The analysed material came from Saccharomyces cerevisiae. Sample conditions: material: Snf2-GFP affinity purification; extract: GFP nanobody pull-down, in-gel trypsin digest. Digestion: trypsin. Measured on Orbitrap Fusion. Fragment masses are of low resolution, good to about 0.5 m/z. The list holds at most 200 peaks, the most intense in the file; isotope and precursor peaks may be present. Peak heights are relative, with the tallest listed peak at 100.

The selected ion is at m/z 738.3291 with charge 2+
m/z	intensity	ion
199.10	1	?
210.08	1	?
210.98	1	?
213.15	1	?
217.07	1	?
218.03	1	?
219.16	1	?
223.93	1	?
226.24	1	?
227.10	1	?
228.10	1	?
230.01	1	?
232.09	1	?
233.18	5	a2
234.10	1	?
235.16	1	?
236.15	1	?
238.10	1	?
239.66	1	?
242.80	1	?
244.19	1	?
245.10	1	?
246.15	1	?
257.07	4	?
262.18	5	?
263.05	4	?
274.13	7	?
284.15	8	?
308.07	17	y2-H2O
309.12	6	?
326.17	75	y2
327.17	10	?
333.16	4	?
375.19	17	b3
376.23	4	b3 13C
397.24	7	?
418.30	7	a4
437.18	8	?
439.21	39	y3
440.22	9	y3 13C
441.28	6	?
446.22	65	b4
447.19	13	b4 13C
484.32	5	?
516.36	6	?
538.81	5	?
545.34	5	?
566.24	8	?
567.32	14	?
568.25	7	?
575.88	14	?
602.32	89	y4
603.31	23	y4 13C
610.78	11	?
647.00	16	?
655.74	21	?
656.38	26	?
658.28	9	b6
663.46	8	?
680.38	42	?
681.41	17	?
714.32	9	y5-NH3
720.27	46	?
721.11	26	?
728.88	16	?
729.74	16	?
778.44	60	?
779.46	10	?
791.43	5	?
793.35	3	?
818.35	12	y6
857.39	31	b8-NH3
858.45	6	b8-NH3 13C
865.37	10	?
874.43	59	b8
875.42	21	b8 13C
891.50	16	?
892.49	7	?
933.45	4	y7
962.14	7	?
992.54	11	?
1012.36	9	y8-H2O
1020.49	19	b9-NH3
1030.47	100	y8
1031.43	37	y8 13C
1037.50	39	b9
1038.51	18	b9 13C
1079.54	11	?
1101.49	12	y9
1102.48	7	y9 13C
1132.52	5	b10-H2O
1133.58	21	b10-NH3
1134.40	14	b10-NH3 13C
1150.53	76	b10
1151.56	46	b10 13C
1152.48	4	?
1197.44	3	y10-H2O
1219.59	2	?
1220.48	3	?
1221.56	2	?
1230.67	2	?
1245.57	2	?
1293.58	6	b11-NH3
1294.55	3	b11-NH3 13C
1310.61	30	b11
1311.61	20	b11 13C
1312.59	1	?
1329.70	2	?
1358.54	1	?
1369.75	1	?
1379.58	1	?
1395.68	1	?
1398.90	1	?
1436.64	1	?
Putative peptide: LFNAPDSEYLC(cam)F
Confidence in the match: almost certain, 99%
Modified residues: carbamidomethylation on C11
Mass error: -0.1 ppm
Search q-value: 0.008
From protein: Transcription regulatory protein SNF2 (SNF2, P22082)
Observed mass: 1474.644 Da
Peptide ends: one end was not made by the enzyme